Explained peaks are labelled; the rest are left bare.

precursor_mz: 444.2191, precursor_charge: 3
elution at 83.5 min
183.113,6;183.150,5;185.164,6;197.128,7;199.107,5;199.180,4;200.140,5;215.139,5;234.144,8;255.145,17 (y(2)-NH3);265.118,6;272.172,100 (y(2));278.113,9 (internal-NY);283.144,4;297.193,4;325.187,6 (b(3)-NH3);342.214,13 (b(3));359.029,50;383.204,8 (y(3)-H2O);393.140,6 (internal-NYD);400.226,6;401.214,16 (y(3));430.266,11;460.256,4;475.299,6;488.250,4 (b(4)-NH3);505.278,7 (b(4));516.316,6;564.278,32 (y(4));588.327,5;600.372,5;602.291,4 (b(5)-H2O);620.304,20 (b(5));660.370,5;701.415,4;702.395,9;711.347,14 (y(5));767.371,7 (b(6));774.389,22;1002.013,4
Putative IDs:
1. KVNYDFYEPR	99%
Mods: none | Elemental formula: C62H87N15O18 | Matched intensity: 56% | Bond coverage: 6 of 9 | Measured neutral mass: 1329.635 Da

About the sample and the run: The biological material was derived from Chlorobaculum tepidum TLS. Sample details: material: whole cell lysate; time: 20 hours post incubation. Peptides were generated by digestion with trypsin. The experiment used HCD for fragmentation.